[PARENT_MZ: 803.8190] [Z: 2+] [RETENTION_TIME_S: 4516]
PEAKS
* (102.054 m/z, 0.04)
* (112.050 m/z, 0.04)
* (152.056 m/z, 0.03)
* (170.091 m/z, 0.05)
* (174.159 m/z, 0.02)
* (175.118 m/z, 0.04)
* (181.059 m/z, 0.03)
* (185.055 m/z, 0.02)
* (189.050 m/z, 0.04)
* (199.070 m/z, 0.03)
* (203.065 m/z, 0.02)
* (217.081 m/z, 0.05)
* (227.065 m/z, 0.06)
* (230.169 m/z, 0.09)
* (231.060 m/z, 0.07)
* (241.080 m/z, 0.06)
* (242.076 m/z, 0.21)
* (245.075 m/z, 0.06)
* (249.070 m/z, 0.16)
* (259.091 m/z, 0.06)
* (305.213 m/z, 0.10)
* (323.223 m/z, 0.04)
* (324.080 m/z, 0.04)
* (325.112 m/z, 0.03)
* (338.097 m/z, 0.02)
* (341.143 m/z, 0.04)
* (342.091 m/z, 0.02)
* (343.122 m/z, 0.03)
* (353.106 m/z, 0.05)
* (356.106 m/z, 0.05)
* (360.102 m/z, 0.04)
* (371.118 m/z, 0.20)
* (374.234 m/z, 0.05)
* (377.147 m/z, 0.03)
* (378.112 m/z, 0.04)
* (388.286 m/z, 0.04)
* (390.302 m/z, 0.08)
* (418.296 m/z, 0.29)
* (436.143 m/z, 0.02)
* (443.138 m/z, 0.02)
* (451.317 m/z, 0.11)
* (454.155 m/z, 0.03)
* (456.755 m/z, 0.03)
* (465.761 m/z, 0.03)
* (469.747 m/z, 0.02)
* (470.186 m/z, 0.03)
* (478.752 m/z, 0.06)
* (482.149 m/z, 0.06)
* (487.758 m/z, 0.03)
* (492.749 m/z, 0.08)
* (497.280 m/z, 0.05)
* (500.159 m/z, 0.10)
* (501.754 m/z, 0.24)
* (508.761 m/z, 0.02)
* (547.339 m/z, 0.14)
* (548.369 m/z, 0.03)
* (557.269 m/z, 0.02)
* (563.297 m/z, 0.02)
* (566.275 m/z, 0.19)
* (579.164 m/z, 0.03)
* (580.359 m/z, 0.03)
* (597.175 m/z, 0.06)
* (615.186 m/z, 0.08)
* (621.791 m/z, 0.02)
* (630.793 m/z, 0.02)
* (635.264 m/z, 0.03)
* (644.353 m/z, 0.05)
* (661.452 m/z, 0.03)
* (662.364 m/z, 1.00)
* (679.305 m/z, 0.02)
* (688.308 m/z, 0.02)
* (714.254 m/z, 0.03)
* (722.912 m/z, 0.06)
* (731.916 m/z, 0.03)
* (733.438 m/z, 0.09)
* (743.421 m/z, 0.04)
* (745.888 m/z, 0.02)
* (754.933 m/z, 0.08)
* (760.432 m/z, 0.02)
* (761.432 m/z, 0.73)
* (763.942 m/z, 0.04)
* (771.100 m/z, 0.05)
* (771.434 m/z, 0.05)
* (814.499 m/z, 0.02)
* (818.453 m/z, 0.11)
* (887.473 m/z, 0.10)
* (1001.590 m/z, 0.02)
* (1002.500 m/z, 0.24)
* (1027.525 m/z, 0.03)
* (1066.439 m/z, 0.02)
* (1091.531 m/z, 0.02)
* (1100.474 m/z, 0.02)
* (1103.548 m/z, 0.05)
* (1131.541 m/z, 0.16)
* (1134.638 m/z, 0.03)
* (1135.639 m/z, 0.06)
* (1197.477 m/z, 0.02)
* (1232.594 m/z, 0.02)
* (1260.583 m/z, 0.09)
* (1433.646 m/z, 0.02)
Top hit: (+304.21)-IEDVGS(+79.97)DEEDD 0.99
Modifications: a TMTpro tag on the N-terminus and phosphorylation on S6 | Theoretical neutral mass: 1605.6256 Da | Precursor mass error: -1.3 ppm | Share of listed intensity explained: 52% | Bond coverage: 8 of 10 | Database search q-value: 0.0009 | Measured neutral mass: 1605.623 Da | Specificity: one end was not made by the enzyme
Peak annotations: 102.054 is immonium E, 217.081 is int(ED-CO), 227.065 is int(ED-H2O), 231.060 is y2-H2O, 241.080 is int(EE-H2O), 245.075 is int(ED), 249.070 is y2, 259.091 is int(EE), 305.213 is tag ion, 360.102 is y3-H2O, 378.112 is y3, 390.302 is a1, 418.296 is b1, 547.339 is b2, 644.353 is b3-H2O, 662.364 is b3, 733.438 is a4, 743.421 is b4-H2O, 761.432 is b4, 818.453 is b5, 887.473 is b6-H3PO4, 1002.500 is b7-H3PO4, 1100.474 is b7, 1131.541 is b8-H3PO4, 1260.583 is b9-H3PO4

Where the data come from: Phosphoproteomics runs (pSer/pThr/pTyr) of TMT-labelled multiplexed samples, acquired in several TMT batches, each fractionated before LC-MS. Sample conditions: fraction: 1. Digestion: trypsin. Fragmentation | HCD.